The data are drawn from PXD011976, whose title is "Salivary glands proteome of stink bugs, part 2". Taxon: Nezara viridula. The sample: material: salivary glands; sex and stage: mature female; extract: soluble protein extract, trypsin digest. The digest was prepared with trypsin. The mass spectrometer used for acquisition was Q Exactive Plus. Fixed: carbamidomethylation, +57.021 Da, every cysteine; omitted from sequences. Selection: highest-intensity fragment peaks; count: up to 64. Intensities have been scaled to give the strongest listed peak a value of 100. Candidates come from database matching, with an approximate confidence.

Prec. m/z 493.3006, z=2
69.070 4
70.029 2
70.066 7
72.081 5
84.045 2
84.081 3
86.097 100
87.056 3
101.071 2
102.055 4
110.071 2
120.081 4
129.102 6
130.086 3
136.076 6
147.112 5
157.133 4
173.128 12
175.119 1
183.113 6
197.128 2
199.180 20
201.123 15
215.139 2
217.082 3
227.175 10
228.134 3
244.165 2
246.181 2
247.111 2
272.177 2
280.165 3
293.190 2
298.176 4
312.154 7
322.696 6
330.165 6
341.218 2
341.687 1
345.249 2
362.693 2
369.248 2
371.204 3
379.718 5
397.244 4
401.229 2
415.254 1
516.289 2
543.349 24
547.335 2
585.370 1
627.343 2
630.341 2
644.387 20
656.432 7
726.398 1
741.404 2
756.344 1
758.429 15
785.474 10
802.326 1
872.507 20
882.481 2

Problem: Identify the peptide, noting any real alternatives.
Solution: {"ISEIPTVVK": "99%"}

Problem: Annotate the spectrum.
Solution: 147.112 y1+, 246.181 y2+, 345.249 y3+, 543.349 y5+, 272.177 y5++, 656.432 y6+, 785.474 y7+, 872.507 y8+, 201.123 b2+, 330.165 b3+, 129.102 y1-H2O+, 130.086 y1-NH3+, 215.139 y4-NH3++, 183.113 b2-H2O+, 312.154 b3-H2O+, 173.128 a2+, 217.082 internal SE, 280.165 internal PTV-H2O, 298.176 internal PTV, 397.244 internal PTVV, 70.066 Imm-P, 72.081 Imm-V, 84.045 Imm-E-H2O, 84.081 Imm-K-NH3, 86.097 Imm-L/I, 102.055 Imm-E

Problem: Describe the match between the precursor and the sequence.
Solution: The calculated m/z equals 493.3001; accordingly, the error equals +1.1 ppm.

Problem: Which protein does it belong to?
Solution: Glycine--tRNA ligase (NEZAVI_LOCUS5821, A0A9P0H530), residues 694 to 702.